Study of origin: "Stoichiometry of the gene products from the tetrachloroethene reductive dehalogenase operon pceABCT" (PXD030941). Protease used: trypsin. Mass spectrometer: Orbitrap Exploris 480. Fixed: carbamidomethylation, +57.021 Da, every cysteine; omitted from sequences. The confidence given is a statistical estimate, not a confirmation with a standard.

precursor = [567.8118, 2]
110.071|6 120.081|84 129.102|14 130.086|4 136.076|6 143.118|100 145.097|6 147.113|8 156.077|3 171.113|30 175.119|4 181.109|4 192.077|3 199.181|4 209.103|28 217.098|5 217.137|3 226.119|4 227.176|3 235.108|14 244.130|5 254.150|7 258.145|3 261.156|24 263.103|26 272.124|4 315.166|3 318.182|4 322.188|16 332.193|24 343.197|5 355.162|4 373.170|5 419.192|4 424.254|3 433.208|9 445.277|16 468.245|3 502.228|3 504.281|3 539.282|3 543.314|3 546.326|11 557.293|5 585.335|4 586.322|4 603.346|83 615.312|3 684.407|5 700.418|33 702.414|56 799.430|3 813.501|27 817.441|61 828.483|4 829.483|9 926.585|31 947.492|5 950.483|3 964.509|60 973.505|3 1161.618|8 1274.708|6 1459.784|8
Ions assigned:
* 120.081 = immonium F
* 129.102 = y1-H2O+
* 130.086 = y1-NH3+
* 143.118 = a2+
* 147.113 = y1+
* 171.113 = b2+
* 235.108 = int(FD-CO)
* 244.130 = y2-NH3+
* 258.145 = int(VGT)
* 261.156 = y2+
* 263.103 = int(FD)
* 272.124 = int(DVG)
* 315.166 = y3-NH3+
* 318.182 = b3+
* 332.193 = y3+
* 343.197 = y7-NH3++
* 373.170 = int(DVGT)
* 419.192 = int(FDVG)
* 433.208 = b4+
* 445.277 = y4+
* 546.326 = y5+
* 585.335 = y6-H2O+
* 586.322 = y6-NH3+
* 603.346 = y6+
* 684.407 = y7-H2O+
* 702.414 = y7+
* 799.430 = y8-H2O+
* 817.441 = y8+
* 947.492 = y9-NH3+
* 964.509 = y9+
Best candidate: GIFDVGTLANK
How sure: 99%
Mods: none; Elemental formula: C51H83N13O16; Monoisotopic mass: 1133.6081 Da; Bond coverage: 9 of 10; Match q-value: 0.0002; Cleavage: one end was not made by the enzyme; Order not shown by the fragments: G1-I2